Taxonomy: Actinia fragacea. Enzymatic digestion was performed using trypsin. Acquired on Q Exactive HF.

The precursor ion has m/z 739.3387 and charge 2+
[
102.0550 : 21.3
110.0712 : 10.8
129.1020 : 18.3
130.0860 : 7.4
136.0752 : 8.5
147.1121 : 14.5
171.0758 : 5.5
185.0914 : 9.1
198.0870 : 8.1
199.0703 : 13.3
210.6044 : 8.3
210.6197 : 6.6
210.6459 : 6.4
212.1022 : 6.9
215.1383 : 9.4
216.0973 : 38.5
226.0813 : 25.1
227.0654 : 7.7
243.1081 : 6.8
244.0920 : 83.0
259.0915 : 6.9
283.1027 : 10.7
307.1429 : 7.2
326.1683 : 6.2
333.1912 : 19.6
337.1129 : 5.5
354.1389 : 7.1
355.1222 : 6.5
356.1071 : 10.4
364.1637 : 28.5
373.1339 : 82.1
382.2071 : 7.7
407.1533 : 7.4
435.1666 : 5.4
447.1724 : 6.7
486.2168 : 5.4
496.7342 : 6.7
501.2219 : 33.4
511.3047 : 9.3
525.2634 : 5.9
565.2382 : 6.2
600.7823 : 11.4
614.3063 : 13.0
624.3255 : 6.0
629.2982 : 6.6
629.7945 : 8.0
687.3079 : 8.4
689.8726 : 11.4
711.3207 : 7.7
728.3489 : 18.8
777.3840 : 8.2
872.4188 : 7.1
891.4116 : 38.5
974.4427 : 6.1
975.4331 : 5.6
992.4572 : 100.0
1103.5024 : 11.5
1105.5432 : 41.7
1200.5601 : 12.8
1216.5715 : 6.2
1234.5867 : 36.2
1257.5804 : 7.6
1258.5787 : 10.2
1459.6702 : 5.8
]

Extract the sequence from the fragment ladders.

A precursor at m/z 739.3387 with charge 2+ means a neutral mass of 1476.663 Da.

y ladder, read from the C-terminal end, beginning with water plus a proton (19.018):
y1 147.1121: +128.0943 = K
y2 307.1429: +160.0308 = C(+57.02)
y3 364.1637: +57.0208 = G
y4 501.2219: +137.0582 = H
y5 614.3063: +113.0844 = L/I
y6 728.3489: +114.0426 = N
y7 891.4116: +163.0627 = Y
y8 992.4572: +101.0456 = T
y9 1105.5432: +113.0860 = L/I
y10 1234.5867: +129.0435 = E
Subtract the last y ion from the whole peptide (MH+): 243.08 = a gap that may be D + Q, or E + N, or G + W (this step gives no order)

Stepping through the b ions from the N-terminus, beginning from a proton (1.007):
b2 244.0920: +243.0847 = a gap that may be D + Q, or E + N, or G + W (this step gives no order)
b3 373.1339: +129.0419 = E
b4 486.2168: +113.0829 = L/I

Combined: {243.0847}ELTYNLHGC(cam)K. These steps give only the mass of each gap. I and L are not distinguished.

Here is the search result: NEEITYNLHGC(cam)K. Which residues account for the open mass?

- NE: calculated 243.086, observed 243.0847
Calculated mass 1476.667 Da; observed 1476.663 Da.

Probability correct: 99%
Explained peaks: 147.11: y1 +K, 307.14: y2 +C(cam), 364.16: y3 +G, 501.22: y4 +H, 614.31: y5 +L, 728.35: y6 +N, 891.41: y7 +Y, 992.46: y8 +T, 496.73: y8(2+), 1105.54: y9 +I, 1234.59: y10 +E, 244.09: b2 +NE, 373.13: b3 +E, 486.22: b4 +I, 129.10: y1-H2O, 130.09: y1-NH3, 711.32: y6-NH3, 974.44: y8-H2O, 975.43: y8-NH3, 1216.57: y10-H2O, 226.08: b2-H2O, 227.07: b2-NH3, 355.12: b3-H2O, 356.11: b3-NH3, 216.10: a2, 215.14: IT internal, 259.09: EE internal, 102.06: imm. E, 110.07: imm. H, 136.08: imm. Y